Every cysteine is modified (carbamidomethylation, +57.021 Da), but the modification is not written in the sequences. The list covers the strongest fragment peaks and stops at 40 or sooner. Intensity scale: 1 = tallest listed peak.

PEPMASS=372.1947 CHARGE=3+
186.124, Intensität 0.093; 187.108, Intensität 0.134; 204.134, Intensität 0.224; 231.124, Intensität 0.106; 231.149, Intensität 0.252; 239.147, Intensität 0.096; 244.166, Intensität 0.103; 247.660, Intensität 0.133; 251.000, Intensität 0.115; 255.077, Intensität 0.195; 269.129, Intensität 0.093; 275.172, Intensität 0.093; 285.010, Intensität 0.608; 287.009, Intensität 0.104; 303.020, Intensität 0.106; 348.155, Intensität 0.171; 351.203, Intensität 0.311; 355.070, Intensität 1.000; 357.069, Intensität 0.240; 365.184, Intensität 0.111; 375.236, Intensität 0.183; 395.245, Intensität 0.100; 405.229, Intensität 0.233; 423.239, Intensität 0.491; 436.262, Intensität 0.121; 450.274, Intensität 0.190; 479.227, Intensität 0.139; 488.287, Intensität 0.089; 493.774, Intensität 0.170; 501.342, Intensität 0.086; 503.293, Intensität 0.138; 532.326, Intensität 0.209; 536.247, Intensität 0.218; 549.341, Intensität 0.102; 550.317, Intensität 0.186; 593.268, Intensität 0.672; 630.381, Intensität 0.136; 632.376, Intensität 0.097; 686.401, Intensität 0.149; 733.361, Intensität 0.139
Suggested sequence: SRYEGFLSR (probable)
Formula: C49H75N15O15
Precursor mass error: +5.0 ppm
Intensity explained: 13%
Cleavages seen: 3 of 8
Neutral mass: 1113.562 Da
Assignments: 375.236 -> y(3), 536.247 -> b(4), 593.268 -> b(5)

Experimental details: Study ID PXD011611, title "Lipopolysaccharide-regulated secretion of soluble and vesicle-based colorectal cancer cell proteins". The biological material was derived from Homo sapiens. Conditioned medium collected after 18 h ± LPS, concentrated, ultracentrifuged into EV pellet and soluble fraction; SDS-PAGE, lanes cut in 3 slices, in-gel trypsin digestion; nanoLC C18 60 min gradient, Q Exactive top-10 HCD DDA. The sample: health: colorectal cancer. Proteolysis was carried out with trypsin. Mass spectrometer: Q Exactive. Fragmentation method: HCD.